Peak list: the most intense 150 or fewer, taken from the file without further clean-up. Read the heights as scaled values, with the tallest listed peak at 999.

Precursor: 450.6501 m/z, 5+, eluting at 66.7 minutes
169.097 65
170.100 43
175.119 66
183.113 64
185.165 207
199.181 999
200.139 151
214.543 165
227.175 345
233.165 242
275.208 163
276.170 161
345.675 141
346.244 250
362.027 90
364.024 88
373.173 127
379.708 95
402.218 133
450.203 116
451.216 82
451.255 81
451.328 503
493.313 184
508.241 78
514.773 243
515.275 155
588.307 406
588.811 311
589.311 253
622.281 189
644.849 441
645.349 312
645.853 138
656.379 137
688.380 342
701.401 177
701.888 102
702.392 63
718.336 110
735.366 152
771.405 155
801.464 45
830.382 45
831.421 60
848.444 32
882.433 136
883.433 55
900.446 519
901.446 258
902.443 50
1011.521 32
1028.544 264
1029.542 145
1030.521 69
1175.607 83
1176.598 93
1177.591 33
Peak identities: int LL-CO = 199.181, int AK = 200.139, int LL = 227.175, y2 = 275.208, int FK = 276.170, y3 = 346.244, int KED = 373.173, y4 = 493.313, b4 = 508.241, y8(2+) = 514.773, y8(2+)+i = 515.275, y9(2+) = 588.307, y9(2+)+i = 588.811, y9(2+)+2i = 589.311, b5 = 622.281, y10(2+) = 644.849, y10(2+)+i = 645.349, y10(2+)+2i = 645.853, y5 = 656.379, b6-NH3 = 718.336, b6 = 735.366, y6 = 771.405, b7-NH3 = 831.421, b7 = 848.444, y7-H2O = 882.433, y7-H2O+i = 883.433, y7 = 900.446, y7+i = 901.446, y7+2i = 902.443, y8-NH3 = 1011.521, y8 = 1028.544, y8+i = 1029.542, y9 = 1175.607
Proposed sequence: YKDTNLLILFKEDYFAKK
Est. probability: 99%
Mods: none
Chemical formula: C108H165N23O29
Calculated monoisotopic mass: 2248.2144 Da
Precursor mass error: -0.1 ppm
Bonds covered: 13 of 17
Residues whose order the peaks leave open: Y1-T4

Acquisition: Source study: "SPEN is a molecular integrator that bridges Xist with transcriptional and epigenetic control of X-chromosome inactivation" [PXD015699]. The biological material was derived from Mus musculus. The peptides come from proteins digested with trypsin. Instrument: Q Exactive HF-X, HCD.